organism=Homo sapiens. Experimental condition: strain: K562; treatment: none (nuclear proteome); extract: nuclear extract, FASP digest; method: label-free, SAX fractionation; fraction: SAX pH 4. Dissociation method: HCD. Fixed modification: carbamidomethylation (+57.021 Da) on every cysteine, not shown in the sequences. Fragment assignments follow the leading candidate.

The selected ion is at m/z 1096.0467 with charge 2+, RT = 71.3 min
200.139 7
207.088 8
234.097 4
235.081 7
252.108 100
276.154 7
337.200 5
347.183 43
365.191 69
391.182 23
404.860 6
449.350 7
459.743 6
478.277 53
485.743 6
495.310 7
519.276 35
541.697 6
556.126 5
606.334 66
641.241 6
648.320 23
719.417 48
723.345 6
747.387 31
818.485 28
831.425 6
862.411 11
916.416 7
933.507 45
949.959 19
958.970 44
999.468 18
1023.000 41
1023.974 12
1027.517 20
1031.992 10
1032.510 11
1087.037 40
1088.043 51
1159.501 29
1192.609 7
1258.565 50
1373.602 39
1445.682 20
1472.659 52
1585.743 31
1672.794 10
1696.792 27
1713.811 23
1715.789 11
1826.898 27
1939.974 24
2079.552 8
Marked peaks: 252.11 b2+ | 365.19 b3+ | 606.33 b5+ | 478.28 b4+ | 1472.66 y12+ | 1258.57 y10+ | 719.42 b6+ | 933.51 b8+ | 347.18 b3-H2O+ | 1023.00 b17++ | 1087.04 p-H2O++ | 1373.60 y11+ | 519.28 y4+ | 747.39 y6+ | 1585.74 y13+ | 1159.50 y9+ | 818.49 b7+ | 1826.90 y15+ | 1696.79 y14-NH3+ | 1939.97 y16+ | 391.18 y3+ | 648.32 y5+ | 1713.81 y14+ | 1027.52 y17++ | 949.96 b16-NH3++ | 999.47 y8+ | 862.41 y7+ | 1672.79 b14+ | 1192.61 b10+ | 235.08 b2-NH3+ | 276.15 y2+ | 337.20 a3+ | 234.10 b2-H2O+
Best match: HNILQIVDVCHDVEKDEK
Posterior probability: 99%
Molecular formula: C93H151N27O32S; Error: +2.2 ppm; Share of listed intensity explained: 81%; Protein match: Probable ATP-dependent RNA helicase DDX5 (DDX5, P17844); Position in protein: 311-328; Species: Homo sapiens; Precursor neutral mass: 2190.079 Da; Order not fixed by the main ion series: none